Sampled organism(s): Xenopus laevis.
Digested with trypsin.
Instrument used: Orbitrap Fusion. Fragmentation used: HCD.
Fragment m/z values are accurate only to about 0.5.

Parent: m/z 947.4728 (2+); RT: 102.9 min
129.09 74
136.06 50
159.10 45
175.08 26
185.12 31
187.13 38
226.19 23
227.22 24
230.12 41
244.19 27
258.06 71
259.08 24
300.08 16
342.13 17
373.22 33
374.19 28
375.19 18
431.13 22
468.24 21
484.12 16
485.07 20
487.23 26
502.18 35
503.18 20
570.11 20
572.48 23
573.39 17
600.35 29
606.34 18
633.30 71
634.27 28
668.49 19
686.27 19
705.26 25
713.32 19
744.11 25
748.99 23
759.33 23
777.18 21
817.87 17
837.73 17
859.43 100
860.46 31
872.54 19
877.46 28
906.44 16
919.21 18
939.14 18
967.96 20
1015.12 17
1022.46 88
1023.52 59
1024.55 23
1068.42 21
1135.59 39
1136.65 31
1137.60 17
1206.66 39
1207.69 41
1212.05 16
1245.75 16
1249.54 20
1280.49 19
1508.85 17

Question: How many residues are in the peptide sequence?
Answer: 15 residues long.

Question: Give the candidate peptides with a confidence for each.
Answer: AWEDWAIYPEPYLIK, almost certain

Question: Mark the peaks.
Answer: 373.22 (y3), 633.30 (y5), 859.43 (y7), 1022.46 (y8), 1135.59 (y9), 1206.66 (y10), 258.06 (b2), 502.18 (b4), 759.33 (b6), 129.09 (y1-H2O), 484.12 (b4-H2O), 485.07 (b4-NH3), 230.12 (a2), 136.06 (Y immonium), 159.10 (W immonium), 634.27 (y5 M+1), 860.46 (y7 M+1), 1023.52 (y8 M+1), 1136.65 (y9 M+1)